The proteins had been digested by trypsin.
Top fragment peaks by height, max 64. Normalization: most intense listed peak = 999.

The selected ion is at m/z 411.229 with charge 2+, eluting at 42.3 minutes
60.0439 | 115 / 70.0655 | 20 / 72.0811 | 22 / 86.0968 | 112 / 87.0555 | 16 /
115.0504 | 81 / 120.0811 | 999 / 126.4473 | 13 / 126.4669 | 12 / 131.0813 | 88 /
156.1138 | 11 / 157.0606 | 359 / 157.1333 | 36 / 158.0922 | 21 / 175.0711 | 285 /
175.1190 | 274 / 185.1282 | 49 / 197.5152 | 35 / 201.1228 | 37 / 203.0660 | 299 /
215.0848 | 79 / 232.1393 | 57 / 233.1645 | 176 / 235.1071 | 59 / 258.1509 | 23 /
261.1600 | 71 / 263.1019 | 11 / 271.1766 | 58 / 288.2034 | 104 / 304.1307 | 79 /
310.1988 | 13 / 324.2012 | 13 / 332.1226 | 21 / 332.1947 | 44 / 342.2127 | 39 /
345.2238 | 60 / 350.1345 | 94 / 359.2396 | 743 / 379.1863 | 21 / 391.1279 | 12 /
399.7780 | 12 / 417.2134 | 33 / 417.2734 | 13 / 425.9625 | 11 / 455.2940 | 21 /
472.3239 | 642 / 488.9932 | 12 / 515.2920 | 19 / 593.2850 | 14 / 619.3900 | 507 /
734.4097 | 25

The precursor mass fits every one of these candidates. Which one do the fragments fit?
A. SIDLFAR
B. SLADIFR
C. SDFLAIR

Answer: C

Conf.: firm, 99%
Marked peaks:
ion	m/z
a1	60.0439
immonium L/I	86.0968
immonium F	120.0811
int. LA-28	157.1333
y1-17	158.0922
a2	175.0711
y1	175.1190
int. LA	185.1282
b2	203.0660
int. FL-28	233.1645
int. DF-28	235.1071
int. FL	261.1600
int. DF	263.1019
y2-17	271.1766
y2	288.2034
y5(2+)	310.1988
b3-18	332.1226
int. FLA	332.1947
y3-17	342.2127
b3	350.1345
y3	359.2396
y4-17	455.2940
y4	472.3239
y5	619.3900